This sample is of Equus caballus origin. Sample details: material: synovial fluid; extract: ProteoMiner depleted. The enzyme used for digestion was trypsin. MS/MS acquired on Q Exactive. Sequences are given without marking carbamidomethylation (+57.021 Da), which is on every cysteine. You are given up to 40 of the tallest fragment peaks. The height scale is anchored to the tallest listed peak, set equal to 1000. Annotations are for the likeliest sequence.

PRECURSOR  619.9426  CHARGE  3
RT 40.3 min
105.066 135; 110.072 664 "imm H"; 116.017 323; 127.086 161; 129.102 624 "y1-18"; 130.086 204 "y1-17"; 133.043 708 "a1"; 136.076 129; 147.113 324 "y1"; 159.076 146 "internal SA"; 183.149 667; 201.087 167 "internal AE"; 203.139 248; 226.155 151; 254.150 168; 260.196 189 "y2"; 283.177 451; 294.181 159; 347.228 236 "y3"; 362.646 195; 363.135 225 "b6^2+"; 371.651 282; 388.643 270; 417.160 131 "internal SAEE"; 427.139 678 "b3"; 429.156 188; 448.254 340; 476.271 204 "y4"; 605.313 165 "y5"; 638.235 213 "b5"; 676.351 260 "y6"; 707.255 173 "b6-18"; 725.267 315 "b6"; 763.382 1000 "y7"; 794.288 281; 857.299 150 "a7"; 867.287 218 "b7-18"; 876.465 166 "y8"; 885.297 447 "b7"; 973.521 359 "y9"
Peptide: CEHPNSCPLSAEESIK [near certain]
Molecular formula: C75H120N22O29S2
Calculated monoisotopic mass: 1856.8033 Da
Precursor error: +1.4 ppm
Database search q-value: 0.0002
Source protein: Integrin beta-like protein 1 (ITGBL1, A0A9L0SZM1)
Protein positions: 310-325
Precursor neutral mass: 1856.806 Da